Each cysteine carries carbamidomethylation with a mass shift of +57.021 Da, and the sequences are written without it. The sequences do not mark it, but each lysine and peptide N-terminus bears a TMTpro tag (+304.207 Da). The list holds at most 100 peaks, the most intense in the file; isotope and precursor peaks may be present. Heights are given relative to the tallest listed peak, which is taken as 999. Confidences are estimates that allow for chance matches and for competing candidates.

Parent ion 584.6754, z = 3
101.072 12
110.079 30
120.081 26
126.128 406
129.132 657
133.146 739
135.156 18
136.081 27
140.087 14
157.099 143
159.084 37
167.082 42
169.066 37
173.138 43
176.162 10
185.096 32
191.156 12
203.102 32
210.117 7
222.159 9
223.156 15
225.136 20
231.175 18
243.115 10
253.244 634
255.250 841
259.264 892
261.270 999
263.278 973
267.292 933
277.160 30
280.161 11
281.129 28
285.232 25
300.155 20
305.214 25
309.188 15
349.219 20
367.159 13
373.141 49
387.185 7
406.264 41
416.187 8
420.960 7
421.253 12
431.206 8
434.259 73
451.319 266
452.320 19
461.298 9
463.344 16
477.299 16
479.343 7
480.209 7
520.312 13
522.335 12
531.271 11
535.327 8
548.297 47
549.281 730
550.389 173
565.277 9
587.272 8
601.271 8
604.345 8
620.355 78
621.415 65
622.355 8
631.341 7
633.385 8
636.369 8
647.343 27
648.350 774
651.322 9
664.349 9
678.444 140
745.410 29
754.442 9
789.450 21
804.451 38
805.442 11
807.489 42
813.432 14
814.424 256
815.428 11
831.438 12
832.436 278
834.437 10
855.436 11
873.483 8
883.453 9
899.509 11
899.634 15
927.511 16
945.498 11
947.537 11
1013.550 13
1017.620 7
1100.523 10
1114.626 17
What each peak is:
- 126.128: reporter ion
- 129.132: reporter ion
- 133.146: reporter ion
- 135.156: reporter ion
- 300.155: internal LEG
- 305.214: whole tag
- 387.185: internal SLEG
- 406.264: a1
- 434.259: b1
- 451.319: y1
- 452.320: y1 isotope
- 531.271: b2-H2O
- 549.281: b2
- 550.389: y2
- 620.355: a3
- 621.415: y3
- 648.350: b3
- 678.444: y4
- 745.410: b4
- 807.489: y5
- 814.424: b5-H2O
- 815.428: b5-H2O isotope
- 832.436: b5
- 927.511: b6-H2O
Proposed peptide: EDVPSLEGAVK
Confidence: confident
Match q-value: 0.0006
Precursor neutral mass: 1751.004 Da
Residues the ladder does not order: none

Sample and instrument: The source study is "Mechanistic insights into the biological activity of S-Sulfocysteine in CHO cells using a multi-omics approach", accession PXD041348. Sampled organism(s): Cricetulus griseus. The sample: run type: fraction series; strain: CHO-K1 GS; material: cells; extract: tryptic peptides, high pH reversed-phase fraction; fraction: fraction 2. Protease: trypsin. The instrument in this experiment was timsTOF Pro.